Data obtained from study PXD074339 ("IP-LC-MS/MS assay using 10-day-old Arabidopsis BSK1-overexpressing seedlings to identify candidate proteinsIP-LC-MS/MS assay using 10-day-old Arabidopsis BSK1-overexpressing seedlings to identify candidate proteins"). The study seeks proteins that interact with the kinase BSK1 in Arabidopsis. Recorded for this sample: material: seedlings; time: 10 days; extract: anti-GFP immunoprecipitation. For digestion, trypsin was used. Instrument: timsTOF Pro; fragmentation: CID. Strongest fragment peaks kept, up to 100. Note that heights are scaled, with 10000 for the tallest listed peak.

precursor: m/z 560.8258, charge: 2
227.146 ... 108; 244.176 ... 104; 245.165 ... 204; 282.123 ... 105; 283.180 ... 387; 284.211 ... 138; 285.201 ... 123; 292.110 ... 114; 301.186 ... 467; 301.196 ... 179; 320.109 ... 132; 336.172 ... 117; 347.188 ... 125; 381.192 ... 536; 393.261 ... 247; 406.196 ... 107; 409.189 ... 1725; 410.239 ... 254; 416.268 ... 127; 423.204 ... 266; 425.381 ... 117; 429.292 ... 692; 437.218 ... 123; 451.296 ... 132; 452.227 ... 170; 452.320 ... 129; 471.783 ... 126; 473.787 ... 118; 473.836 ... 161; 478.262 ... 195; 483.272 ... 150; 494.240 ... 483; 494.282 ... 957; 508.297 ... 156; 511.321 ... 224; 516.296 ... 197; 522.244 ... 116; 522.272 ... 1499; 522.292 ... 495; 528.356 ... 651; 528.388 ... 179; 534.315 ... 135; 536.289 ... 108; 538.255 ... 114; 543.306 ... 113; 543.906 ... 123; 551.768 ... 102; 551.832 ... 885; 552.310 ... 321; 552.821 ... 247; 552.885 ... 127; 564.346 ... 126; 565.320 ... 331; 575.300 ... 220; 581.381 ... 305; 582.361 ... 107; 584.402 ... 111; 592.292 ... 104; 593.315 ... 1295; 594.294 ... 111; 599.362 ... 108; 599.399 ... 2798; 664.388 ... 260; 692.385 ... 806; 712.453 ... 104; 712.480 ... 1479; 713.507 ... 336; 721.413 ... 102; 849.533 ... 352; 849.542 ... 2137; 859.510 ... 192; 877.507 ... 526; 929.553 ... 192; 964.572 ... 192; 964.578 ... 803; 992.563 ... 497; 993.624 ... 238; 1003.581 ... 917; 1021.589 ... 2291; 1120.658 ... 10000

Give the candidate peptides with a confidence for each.
1. VGDHLAVKGPK, 99%

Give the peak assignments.
227.15 = y2-NH3 | 283.18 = y3-H2O | 301.19 = y3 | 381.19 = a4 | 409.19 = b4 | 423.20 = internal-GDHL | 429.29 = y4 | 437.22 = internal-DHLA | 473.79 = y9-H2O++ | 494.28 = a5 | 511.32 = y5-NH3 | 522.27 = b5 | 528.36 = y5 | 551.83 = prec-H2O++ | 552.31 = prec-NH3++ | 575.30 = b6-H2O | 582.36 = y6-NH3 | 593.32 = b6 | 599.40 = y6 | 664.39 = a7 | 692.39 = b7 | 712.48 = y7 | 849.53 = y8 | 877.51 = b9 | 964.57 = y9 | 1003.58 = y10-H2O | 1021.59 = y10 | 1120.66 = prec

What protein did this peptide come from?
NADH--cytochrome b5 reductase 1 (CBR1, Q9ZNT1), residues 133 to 143; the same sequence is also encoded elsewhere (other genes: 1).

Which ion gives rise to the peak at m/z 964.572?
The peak at m/z 964.572 belongs to y9, i.e. the last 9 residues (DHLAVKGPK), charge 1+.

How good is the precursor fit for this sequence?
Calculated m/z 560.8273 implies an error of -2.7 ppm.